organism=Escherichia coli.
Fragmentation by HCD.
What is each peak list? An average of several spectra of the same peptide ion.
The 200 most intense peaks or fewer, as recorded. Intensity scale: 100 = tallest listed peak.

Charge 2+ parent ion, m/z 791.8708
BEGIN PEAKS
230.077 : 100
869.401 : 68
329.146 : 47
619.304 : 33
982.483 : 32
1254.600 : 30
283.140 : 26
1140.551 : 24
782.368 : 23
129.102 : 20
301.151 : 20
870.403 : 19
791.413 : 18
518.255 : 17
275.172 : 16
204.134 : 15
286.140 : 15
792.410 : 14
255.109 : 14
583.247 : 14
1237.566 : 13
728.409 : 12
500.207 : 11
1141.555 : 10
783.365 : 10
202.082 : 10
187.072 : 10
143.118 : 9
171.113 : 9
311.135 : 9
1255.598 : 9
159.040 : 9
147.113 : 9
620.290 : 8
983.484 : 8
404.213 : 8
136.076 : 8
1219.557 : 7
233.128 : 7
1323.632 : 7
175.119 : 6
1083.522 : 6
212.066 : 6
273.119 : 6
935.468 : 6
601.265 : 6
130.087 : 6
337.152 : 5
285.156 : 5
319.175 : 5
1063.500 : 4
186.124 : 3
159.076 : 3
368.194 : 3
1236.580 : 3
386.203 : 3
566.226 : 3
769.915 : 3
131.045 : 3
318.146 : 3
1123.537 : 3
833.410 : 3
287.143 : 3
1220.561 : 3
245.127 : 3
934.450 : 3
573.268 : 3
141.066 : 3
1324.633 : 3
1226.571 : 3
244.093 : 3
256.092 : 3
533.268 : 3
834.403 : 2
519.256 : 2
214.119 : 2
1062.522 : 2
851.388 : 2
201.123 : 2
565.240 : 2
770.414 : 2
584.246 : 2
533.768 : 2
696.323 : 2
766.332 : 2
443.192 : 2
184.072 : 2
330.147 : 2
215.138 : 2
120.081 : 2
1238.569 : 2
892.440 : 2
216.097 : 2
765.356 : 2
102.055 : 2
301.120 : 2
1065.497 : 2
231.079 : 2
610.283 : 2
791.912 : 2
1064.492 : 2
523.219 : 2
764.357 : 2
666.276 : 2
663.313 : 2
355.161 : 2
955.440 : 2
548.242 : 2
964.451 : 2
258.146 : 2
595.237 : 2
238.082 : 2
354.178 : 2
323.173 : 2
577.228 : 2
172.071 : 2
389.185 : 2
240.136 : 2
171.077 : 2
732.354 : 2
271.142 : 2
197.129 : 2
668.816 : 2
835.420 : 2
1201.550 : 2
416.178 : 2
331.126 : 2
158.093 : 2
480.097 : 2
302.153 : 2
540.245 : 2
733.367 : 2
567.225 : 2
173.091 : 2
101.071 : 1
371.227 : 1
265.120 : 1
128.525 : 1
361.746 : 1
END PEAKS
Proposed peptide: (carb)-DAVNGTISYTNEAGK
Conf.: 99%
Modified residues: carbamylation on the N-terminus
Molecular formula: C65H103N19O27
Share of listed intensity explained: 74%
From protein: Malate synthase A (aceB, P08997)
Position in protein: 138-152
Order taken from the database: none
Fragment assignments: 147.11 [y1], 204.13 [y2], 275.17 [y3], 404.21 [y4], 518.26 [y5], 619.30 [y6], 782.37 [y7], 869.40 [y8], 982.48 [y9], 1083.52 [y10], 1140.55 [y11], 1254.60 [y12], 159.04 [b1], 230.08 [b2], 329.15 [b3], 443.19 [b4], 500.21 [b5], 601.27 [b6], 964.45 [b9], 1065.50 [b10], 129.10 [y1-H2O], 130.09 [y1-NH3], 186.12 [y2-H2O], 258.15 [y3-NH3], 386.20 [y4-H2O], 764.36 [y7-H2O], 851.39 [y8-H2O], 533.27 [y10-H2O²⁺], 1123.54 [y11-NH3], 1236.58 [y12-H2O], 1237.57 [y12-NH3], 668.82 [y13-NH3²⁺], 212.07 [b2-H2O], 311.14 [b3-H2O], 583.25 [b6-H2O], 696.32 [b7-H2O], 131.05 [a1], 202.08 [a2], 301.15 [a3], 573.27 [a6], 141.07 [GT-H2O internal], 143.12 [AV-CO internal], 159.08 [GT internal], 171.11 [AV internal], 172.07 [NG internal], 197.13 [TI-H2O internal], 201.12 [IS internal], 214.12 [VN internal], 215.14 [TI internal], 216.10 [TN internal], 244.09 [NE internal], 255.11 [NGT-H2O internal], 265.12 [YT internal], 271.14 [VNG internal], 273.12 [NGT internal], 285.16 [AVN internal], 416.18 [TNEA internal], 102.06 [imm. E], 136.08 [imm. Y], 231.08 [b2+i], 302.15 [a3+i], 330.15 [b3+i], 519.26 [y5+i], 533.77 [y10-H2O²⁺+i], 584.25 [b6-H2O+i], 783.37 [y7+i], 870.40 [y8+i], 983.48 [y9+i], 1141.56 [y11+i], 1238.57 [y12-NH3+i], 1255.60 [y12+i]